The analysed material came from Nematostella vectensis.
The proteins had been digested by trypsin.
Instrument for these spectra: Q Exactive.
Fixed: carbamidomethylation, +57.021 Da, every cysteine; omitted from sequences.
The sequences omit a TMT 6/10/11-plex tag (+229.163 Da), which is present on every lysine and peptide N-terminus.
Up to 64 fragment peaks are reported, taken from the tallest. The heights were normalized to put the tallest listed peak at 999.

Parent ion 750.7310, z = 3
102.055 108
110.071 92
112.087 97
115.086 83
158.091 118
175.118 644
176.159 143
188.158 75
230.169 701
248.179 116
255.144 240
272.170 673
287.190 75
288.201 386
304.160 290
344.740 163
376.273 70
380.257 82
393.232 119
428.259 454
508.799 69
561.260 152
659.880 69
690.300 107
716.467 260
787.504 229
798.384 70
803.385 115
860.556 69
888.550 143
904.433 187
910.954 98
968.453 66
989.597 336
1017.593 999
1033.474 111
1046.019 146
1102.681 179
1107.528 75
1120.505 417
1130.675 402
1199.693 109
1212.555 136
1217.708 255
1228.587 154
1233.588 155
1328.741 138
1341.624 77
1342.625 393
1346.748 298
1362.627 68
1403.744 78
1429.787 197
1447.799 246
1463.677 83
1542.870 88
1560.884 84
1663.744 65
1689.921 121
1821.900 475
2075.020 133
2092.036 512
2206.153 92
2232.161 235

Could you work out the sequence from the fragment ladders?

The precursor at m/z 750.7310 with charge 3+ has a neutral mass of 2249.171 Da.

y series, C-terminal end first, starting from the mass of water plus a proton (19.018):
y1 175.118: +156.100 = R
y2 304.160: +129.042 = E
y4 561.260: +257.100 = a gap (could be A + W, or C(+57.02) + P, or E + Q, in either order)
y5 690.300: +129.040 = E
y6 803.385: +113.085 = L/I
y7 904.433: +101.048 = T
y8 1033.474: +129.041 = E
y9 1120.505: +87.031 = S
y10 1233.588: +113.083 = L/I
y11 1362.627: +129.039 = E
y12 1463.677: +101.050 = T
y14 1663.744: +200.067 = a gap (could be A + E, in either order)
MH+ - last y ion: 586.43 = K(+229.16) with the terminal +229.16

From a start of one proton (1.007), the b ions read from the N-terminal end:
b2 716.467: +715.460 = a gap (could be E + K(+229.16), after taking off the terminal +229.16, in either order)
b3 787.504: +71.037 = A
b4 888.550: +101.046 = T
b5 1017.593: +129.043 = E
b6 1130.675: +113.082 = L/I
b7 1217.708: +87.033 = S
b8 1346.748: +129.040 = E
b9 1447.799: +101.051 = T
b10 1560.884: +113.085 = L/I
b11 1689.921: +129.037 = E

The complement of y 1663.744 lies 129.03 from b 716.467: E

These steps get as far as KEATELSETLE[257.100]ER, leaving the gaps open. Each L may be isoleucine.

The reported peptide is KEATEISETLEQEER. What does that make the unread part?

257.100: QE, 257.101 by calculation
The peptide's calculated mass is 2249.179 Da.

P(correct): 99%
Annotation: 102.055 immonium E, 112.087 immonium R-17, 158.091 y1-17, 175.118 y1, 230.169 cleaved tag, 304.160 y2, 561.260 y4, 690.300 y5, 716.467 b2, 787.504 b3, 803.385 y6, 860.556 a4, 888.550 b4, 904.433 y7, 989.597 a5, 1017.593 b5, 1033.474 y8, 1102.681 a6, 1120.505 y9, 1130.675 b6, 1199.693 b7-18, 1217.708 b7, 1233.588 y10, 1328.741 b8-18, 1346.748 b8, 1362.627 y11, 1429.787 b9-18, 1447.799 b9, 1463.677 y12, 1542.870 b10-18, 1560.884 b10, 1663.744 y14, 1689.921 b11